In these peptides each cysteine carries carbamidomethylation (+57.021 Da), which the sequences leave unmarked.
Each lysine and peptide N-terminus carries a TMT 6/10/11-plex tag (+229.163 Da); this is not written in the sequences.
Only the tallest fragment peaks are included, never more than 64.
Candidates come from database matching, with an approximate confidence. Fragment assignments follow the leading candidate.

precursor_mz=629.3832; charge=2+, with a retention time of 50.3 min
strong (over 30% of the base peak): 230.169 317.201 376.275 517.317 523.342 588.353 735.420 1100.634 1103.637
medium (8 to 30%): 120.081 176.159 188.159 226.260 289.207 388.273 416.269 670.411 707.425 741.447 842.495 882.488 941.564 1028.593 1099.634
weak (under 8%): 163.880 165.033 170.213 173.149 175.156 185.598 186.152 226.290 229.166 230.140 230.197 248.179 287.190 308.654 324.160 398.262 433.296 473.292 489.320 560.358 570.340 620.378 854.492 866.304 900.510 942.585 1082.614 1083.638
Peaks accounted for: 230.169 (cleaved tag); 317.201 (b1); 588.353 (b4); 735.420 (b5); 376.275 (y1); 517.317 (b3); 523.342 (y2); 416.269 (b2); 670.411 (y3); 842.495 (y5); 741.447 (y4); 289.207 (a1); 388.273 (a2); 941.564 (y6); 120.081 (immonium F); 882.488 (b6); 707.425 (a5); 560.358 (a4); 854.492 (a6); 620.378 (prec-H2O²⁺); 489.320 (a3); 398.262 (b2-H2O); 570.340 (b4-H2O)
Candidates, best first:
- SVTAFFK	99%
Mods: only the fixed ones | Theoretical neutral mass: 1256.7535 Da | Explained intensity: 68% | Source protein: Eukaryotic translation initiation factor 4 gamma 1 (EIF4G1, Q04637) | Location: 1581-1587 | Organism: Homo sapiens | Neutral mass: 1256.752 Da

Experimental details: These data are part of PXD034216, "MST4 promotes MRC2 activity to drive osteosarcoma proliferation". The sample derives from Homo sapiens. The sample: strain: SaOS-2; material: osteosarcoma cells; tmt mix: MST4 overexpression and empty vector control, three replicates each. Proteolytic enzyme: trypsin. Fragmentation by HCD; spectra measured on Orbitrap Fusion.